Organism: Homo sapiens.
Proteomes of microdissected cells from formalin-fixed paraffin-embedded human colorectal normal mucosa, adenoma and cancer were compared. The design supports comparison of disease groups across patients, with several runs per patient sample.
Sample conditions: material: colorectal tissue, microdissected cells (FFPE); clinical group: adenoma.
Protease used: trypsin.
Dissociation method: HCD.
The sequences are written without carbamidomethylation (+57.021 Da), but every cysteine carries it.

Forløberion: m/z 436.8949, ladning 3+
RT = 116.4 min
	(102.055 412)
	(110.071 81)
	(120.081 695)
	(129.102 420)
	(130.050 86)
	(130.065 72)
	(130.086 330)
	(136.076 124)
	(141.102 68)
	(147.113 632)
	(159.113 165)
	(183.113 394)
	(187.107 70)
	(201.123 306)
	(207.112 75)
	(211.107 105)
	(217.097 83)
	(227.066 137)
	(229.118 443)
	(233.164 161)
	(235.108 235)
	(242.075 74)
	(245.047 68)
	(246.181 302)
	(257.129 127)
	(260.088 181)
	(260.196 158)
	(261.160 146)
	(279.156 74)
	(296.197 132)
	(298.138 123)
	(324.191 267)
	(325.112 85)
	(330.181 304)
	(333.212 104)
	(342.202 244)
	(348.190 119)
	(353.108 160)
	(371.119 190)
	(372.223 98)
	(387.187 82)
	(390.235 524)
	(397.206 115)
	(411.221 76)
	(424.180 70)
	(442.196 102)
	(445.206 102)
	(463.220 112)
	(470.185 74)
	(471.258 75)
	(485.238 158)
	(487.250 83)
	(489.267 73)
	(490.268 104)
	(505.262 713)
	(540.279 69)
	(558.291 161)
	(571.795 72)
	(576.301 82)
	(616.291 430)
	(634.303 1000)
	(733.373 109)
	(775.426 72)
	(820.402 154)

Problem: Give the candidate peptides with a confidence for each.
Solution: EVIFSVEDGSVK
Probability correct: 99%
Also possible: -

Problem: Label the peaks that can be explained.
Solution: y1 at 147.113; y2 at 246.181; y3 at 333.212; y4 at 390.235; y5 at 505.262; y6 at 634.303; y7 at 733.373; y8 at 820.402; b2 at 229.118; b3 at 342.202; b4 at 489.267; b5 at 576.301; y1-H2O at 129.102; y1-NH3 at 130.086; y4-H2O at 372.223; y4-NH3²⁺ at 187.107; y5-H2O at 487.250; y6-H2O at 616.291; b2-H2O at 211.107; b3-H2O at 324.191; b4-H2O at 471.258; b5-H2O at 558.291; a1 at 102.055; a2 at 201.123; internal-FS-CO at 207.112; internal-FS-H2O at 217.097; internal-IF-CO at 233.164; internal-FS at 235.108; internal-DGS-H2O at 242.075; internal-DGS at 260.088; internal-IF at 261.160; internal-IFS-H2O at 330.181; internal-IFS at 348.190; internal-FSVE at 463.220; imm F at 120.081